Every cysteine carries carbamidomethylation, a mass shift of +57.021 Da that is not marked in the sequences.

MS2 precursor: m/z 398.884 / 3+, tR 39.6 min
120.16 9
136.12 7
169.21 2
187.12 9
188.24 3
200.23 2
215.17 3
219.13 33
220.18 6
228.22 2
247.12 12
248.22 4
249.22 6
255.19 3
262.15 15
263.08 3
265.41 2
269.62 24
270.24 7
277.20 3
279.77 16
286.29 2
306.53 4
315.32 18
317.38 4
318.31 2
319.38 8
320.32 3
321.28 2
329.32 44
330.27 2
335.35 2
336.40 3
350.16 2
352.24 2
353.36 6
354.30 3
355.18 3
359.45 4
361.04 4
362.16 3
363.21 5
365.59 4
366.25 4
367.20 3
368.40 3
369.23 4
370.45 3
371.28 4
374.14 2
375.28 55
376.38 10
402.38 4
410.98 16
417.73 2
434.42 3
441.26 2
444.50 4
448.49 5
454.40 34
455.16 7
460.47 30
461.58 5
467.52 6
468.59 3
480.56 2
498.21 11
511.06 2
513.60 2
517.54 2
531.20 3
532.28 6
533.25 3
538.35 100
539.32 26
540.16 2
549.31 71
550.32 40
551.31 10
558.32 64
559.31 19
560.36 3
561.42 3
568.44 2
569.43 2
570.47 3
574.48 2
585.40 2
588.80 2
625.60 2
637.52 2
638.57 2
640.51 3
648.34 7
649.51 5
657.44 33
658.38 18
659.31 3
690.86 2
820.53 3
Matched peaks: 136.12 = imm. Y; 262.15 = y2; 269.62 = y4^2; 279.77 = b4^2; 319.38 = y5^2; 329.32 = b5^2; 375.28 = y3; 410.98 = b6^2; 460.47 = y7-H2O^2; 538.35 = y4; 539.32 = y4 13C; 558.32 = b4; 559.31 = b4 13C; 657.44 = b5; 658.38 = b5 13C; 820.53 = b6
Candidates, best first:
  RTWNVYISR, 99%
Modifications: none | Calculated mass: 1193.6305 Da | Backbone bonds with an ion: 4 of 8 | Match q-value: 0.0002 | Observed mass: 1193.630 Da | Order taken from the database: R1-N4, S8-R9

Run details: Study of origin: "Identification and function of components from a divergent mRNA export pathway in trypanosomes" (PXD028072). Organism(s): Trypanosoma cruzi Dm28c. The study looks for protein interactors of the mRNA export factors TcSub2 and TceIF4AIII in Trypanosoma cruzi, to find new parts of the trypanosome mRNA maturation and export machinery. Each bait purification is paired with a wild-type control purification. Sample conditions: strain: Dm28c; genotype: wild type. For digestion, trypsin was used. MS/MS acquired on LTQ Orbitrap XL ETD. Fragment m/z values are accurate only to about 0.5.